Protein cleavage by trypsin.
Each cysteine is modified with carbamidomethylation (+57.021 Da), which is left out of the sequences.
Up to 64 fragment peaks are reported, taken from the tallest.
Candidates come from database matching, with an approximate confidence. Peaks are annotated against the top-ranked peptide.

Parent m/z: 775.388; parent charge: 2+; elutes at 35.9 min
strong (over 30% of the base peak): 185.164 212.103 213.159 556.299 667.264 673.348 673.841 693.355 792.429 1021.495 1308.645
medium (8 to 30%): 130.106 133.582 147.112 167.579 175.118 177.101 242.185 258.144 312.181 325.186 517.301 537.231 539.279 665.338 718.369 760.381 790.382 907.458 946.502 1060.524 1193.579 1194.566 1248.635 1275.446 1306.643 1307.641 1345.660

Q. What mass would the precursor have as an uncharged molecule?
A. The neutral mass is 1548.761 Da, from (m/z − 1.00728) × 2.

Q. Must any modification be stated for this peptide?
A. No modification to report.

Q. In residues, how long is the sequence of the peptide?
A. It has 13 residues.

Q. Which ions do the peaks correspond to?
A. 175.118 is y1, 312.181 is y2, 556.299 is y4, 693.355 is y5, 792.429 is y6, 907.458 is y7, 1021.495 is y8, 1248.635 is y10, 1345.660 is y11, 673.348 is y11²⁺, 539.279 is y4-NH3, 177.101 is a2, 212.103 is internal-PN, 325.186 is internal-PNI

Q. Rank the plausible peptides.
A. GFPNINDVHPFHR 99%